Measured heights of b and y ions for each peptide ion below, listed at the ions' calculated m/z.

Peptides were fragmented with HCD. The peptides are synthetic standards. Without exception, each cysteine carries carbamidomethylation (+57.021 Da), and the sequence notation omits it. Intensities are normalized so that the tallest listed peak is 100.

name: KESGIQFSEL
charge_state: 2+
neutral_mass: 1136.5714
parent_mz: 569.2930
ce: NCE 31
peak_list:
  132.102: 74  # y1
  258.145: 21  # b2
  261.145: 15  # y2
  322.174: 16  # b6^2
  348.177: 12  # y3
  395.708: 4  # b7^2
  402.198: 12  # b4
  439.224: 7  # b8^2
  495.245: 12  # y4
  515.282: 74  # b5
  623.304: 4  # y5
  643.341: 100  # b6
  790.409: 53  # b7
  877.441: 35  # b8
  1006.484: 52  # b9

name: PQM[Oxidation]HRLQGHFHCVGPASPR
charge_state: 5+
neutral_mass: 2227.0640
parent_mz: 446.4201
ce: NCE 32
peak_list:
  136.589: 6  # y2^2
  175.119: 45  # y1
  180.106: 2  # y3^2
  226.119: 20  # b2
  264.150: 34  # y5^2
  272.172: 64  # y2
  359.204: 89  # y3
  430.241: 100  # y4
  454.232: 15  # b7^2
  462.560: 37  # b11^3
  482.743: 3  # b8^2
  515.903: 72  # b12^3
  527.294: 75  # y5
  548.926: 9  # b13^3
  551.272: 35  # b9^2
  567.933: 37  # b14^3
  584.315: 34  # y6
  624.806: 50  # b10^2
  693.336: 48  # b11^2
  773.351: 3  # b12^2
  851.396: 4  # b14^2

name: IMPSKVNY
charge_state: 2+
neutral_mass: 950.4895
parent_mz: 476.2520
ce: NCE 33
peak_list:
  182.081: 15  # y1
  245.132: 15  # b2
  296.124: 3  # y2
  354.190: 68  # y6^2
  395.193: 3  # y3
  419.710: 2  # y7^2
  523.287: 12  # y4
  610.320: 24  # y5
  707.372: 100  # y6
  838.413: 5  # y7

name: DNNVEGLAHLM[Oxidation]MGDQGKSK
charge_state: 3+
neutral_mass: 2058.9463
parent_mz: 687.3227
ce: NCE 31
peak_list:
  147.113: 10  # y1
  230.077: 100  # b2
  234.145: 19  # y2
  344.120: 61  # b3
  419.261: 13  # y4
  443.188: 19  # b4
  547.320: 25  # y5
  624.297: 25  # y11^2
  659.816: 25  # y12^2
  716.358: 7  # y13^2
  719.368: 13  # y7
  744.869: 82  # y14^2
  809.390: 94  # y15^2
  850.409: 19  # y8
  858.924: 35  # y16^2
  915.945: 25  # y17^2
  997.444: 9  # y9
  1110.528: 16  # y10
  1247.587: 3  # y11

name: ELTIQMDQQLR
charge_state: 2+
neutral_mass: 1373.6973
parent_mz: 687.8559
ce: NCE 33
peak_list:
  175.119: 17  # y1
  243.134: 22  # b2
  288.203: 8  # y2
  344.182: 22  # b3
  416.262: 7  # y3
  457.266: 1  # b4
  459.727: 4  # y7^2
  516.269: 2  # y8^2
  544.320: 31  # y4
  585.324: 1  # b5
  659.347: 32  # y5
  790.388: 68  # y6
  918.446: 100  # y7
  1031.530: 29  # y8
  1132.578: 29  # y9

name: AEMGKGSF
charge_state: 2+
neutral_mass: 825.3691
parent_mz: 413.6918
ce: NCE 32
peak_list:
  166.086: 35  # y1
  201.087: 91  # b2
  253.118: 6  # y2
  310.140: 3  # y3
  313.652: 3  # y6^2
  438.235: 41  # y4
  495.256: 100  # y5
  626.297: 97  # y6
  755.339: 7  # y7